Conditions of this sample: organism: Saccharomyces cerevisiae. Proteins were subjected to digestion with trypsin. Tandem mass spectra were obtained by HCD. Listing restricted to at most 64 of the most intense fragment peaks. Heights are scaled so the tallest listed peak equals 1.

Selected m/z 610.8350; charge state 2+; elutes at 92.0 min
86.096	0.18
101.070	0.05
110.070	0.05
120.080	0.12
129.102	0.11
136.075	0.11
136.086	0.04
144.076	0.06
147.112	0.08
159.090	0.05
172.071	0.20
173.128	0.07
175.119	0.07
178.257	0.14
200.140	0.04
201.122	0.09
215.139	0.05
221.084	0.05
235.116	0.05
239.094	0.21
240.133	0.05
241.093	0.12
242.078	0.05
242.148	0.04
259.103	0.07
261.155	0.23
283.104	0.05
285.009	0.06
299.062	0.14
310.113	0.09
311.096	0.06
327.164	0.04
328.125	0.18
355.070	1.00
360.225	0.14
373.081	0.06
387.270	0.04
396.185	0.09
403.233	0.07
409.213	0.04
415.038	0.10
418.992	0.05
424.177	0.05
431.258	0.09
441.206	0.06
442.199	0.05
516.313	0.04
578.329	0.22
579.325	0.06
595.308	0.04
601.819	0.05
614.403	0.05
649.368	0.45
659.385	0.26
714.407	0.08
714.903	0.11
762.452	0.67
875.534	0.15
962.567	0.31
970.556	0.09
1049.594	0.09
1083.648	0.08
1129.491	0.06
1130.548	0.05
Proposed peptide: NGSSIIAFAVGGK, confident
Modifications: none
Molecular formula: C54H89N15O17
Precursor error: -0.5 ppm
Explained intensity: 50%
Bond coverage: 10 of 12
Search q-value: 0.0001
Neutral mass: 1219.655 Da
Residues whose order the peaks leave open: N1-G2
Peak assignments:
147.112  y1
261.155  y3
360.225  y4
431.258  y5
578.329  y6
649.368  y7
762.452  y8
875.534  y9
962.567  y10
1049.594  y11
172.071  b2
259.103  b3
129.102  y1-H2O
241.093  b3-H2O
242.078  b3-NH3
328.125  b4-H2O
441.206  b5-H2O
442.199  b5-NH3
144.076  a2
173.128  int. SI-CO
201.122  int. SI
403.233  int. IAFA
86.096  Imm-L/I
120.080  Imm-F